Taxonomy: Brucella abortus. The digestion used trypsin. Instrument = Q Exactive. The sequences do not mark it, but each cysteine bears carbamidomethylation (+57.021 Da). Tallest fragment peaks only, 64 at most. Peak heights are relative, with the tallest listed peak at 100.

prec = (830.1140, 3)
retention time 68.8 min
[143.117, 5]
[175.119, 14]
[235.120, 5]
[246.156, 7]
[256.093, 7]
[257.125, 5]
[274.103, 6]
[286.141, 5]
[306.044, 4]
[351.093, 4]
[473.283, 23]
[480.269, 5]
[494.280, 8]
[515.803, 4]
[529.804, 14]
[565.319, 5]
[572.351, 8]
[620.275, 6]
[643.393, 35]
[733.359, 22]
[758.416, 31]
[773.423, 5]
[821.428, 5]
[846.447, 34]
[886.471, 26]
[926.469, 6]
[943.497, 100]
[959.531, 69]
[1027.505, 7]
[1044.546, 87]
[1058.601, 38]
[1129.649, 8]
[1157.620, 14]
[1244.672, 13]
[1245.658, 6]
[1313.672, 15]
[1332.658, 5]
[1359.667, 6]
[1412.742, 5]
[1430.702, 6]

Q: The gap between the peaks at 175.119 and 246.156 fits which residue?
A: Here the gap is 71.037, a match for alanine (A) with its residue mass of 71.037.

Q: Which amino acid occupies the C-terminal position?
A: Arginine, written R.

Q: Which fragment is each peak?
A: 175.119 y1+, 235.120 PH internal, 246.156 y2+, 256.093 ADS-H2O internal, 257.125 b3+, 274.103 ADS internal, 286.141 VAD internal, 473.283 y4+, 480.269 b9++, 529.804 b10++, 565.319 b11++, 572.351 y5+, 620.275 b6+, 643.393 y6+, 733.359 b7+, 758.416 y7+, 773.423 b15++, 846.447 b8+, 886.471 y8+, 926.469 y9-NH3+, 943.497 y9+, 959.531 b9+, 1027.505 y10-NH3+, 1044.546 y10+, 1058.601 b10+, 1129.649 b11+, 1157.620 y11+, 1244.672 b12+, 1313.672 b13-H2O+, 1359.667 y13+, 1430.702 y14+

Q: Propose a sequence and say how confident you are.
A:
* AANPHEILLVADSLTGQDAVNLAR (0.99)

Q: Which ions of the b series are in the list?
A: b3, b6, b7, b8, b9, b10, b11, b12 and b15.